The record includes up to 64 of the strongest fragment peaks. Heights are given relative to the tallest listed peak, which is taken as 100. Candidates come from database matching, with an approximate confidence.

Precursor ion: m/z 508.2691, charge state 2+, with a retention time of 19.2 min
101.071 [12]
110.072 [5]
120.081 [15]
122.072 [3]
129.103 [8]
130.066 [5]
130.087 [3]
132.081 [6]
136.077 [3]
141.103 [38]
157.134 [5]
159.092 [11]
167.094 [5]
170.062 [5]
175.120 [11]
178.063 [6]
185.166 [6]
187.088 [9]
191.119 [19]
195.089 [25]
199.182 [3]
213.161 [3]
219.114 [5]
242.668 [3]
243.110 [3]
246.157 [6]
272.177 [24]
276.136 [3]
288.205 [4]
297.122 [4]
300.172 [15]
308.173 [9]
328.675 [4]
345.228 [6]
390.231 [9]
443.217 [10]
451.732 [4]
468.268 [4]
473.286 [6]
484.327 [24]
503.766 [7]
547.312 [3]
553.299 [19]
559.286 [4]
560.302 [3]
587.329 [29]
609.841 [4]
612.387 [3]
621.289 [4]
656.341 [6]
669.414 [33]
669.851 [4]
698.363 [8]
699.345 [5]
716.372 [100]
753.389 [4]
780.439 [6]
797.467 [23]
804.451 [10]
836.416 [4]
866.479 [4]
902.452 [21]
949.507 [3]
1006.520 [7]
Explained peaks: 175.120 [y1 +R], 246.157 [y2 +A], 345.228 [y3 +V], 473.286 [y4 +Q], 587.329 [y5 +N], 716.372 [y6 +E], 902.452 [y7 +W], 451.732 [y7^2], 300.172 [b2 +LW], 698.363 [y6-18], 699.345 [y6-17], 443.217 [y7-17^2], 272.177 [a2], 101.071 [imm(Q)], 159.092 [imm(W)]
Candidate: LWENQVAR
Probability: 0.90
Calculated mass: 1014.5247 Da
Mass error: -1.0 ppm
Precursor neutral mass: 1014.524 Da
Order taken from the database: none

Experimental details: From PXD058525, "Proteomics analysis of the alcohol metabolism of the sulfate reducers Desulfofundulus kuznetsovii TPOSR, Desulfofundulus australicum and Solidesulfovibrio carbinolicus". The digestion used trypsin. Peptides were fragmented with HCD and the spectra were recorded on Orbitrap Exploris 480.